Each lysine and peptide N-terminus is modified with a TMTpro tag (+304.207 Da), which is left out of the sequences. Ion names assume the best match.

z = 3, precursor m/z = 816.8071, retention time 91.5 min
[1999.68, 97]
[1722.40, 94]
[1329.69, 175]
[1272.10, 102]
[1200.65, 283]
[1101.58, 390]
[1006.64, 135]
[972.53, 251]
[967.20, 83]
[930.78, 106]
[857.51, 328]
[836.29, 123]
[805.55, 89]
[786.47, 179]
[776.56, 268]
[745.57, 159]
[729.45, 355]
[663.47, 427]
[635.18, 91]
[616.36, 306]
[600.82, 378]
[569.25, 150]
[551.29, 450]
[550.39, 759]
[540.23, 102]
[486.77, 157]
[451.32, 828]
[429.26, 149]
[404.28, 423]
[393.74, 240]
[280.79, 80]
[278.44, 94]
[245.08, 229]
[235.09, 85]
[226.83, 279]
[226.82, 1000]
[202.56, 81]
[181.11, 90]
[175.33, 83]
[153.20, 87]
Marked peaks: 245.08: DE internal; 404.28: b1; 451.32: y1; 550.39: y2; 569.25: PDIGAD internal; 616.36: b3; 663.47: y3; 729.45: b4; 776.56: y4; 786.47: b5; 857.51: b6; 972.53: b7; 1006.64: y6; 1101.58: b8; 1200.65: b9; 1329.69: b10
Likeliest peptide: VPDIGADEVEITEILVK
Reliability: 99%
Not ruled out: none close
Modifications: only the fixed ones
Calculated monoisotopic mass: 2447.4020 Da
Mass error: -1.0 ppm
Matched intensity: 56%
Bonds covered: 14 of 16
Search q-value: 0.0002
Precursor neutral mass: 2447.399 Da
Residues whose order the peaks leave open: P2-D3, T12-E13

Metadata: The peptides come from proteins digested with trypsin. Mass spectrometer: Orbitrap Fusion Lumos.